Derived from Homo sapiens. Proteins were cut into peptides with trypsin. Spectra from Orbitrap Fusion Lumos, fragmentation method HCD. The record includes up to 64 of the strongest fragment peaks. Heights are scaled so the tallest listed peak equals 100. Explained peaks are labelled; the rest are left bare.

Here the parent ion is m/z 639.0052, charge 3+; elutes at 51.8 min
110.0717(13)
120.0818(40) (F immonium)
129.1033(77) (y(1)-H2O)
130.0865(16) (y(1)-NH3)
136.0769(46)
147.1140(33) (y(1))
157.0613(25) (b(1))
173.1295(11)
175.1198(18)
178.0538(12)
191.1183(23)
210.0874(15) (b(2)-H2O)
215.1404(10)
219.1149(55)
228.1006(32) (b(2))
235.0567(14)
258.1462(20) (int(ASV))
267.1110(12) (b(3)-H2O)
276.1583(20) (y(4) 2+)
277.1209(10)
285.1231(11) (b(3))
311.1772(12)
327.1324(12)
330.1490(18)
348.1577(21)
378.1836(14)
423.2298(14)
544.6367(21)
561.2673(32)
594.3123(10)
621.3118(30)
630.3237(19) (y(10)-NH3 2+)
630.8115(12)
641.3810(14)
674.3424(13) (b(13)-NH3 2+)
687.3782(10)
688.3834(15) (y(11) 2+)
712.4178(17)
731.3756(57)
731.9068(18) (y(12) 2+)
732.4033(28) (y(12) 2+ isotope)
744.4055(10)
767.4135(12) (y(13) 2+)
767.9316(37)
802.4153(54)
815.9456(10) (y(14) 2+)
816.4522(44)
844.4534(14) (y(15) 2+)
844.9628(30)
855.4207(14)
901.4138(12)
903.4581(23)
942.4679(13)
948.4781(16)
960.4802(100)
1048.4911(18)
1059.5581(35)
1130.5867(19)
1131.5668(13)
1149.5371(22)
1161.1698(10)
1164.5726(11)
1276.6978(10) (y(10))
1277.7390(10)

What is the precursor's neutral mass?
Take the m/z, subtract 1.00728, multiply what remains by 3, and you get 1913.994 Da.

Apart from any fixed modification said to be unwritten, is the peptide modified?
Yes, record formylation on the N-terminus.

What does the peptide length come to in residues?
Length: 17 residues.

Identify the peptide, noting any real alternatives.
- (+27.99)-QAGPASVPLRTEEEFKK, probability 85%

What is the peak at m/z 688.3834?
m/z 688.3834 corresponds to y(11) 2+, i.e. the last 11 residues (VPLRTEEEFKK), charge 2+.

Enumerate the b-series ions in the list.
b1, b2 and b3.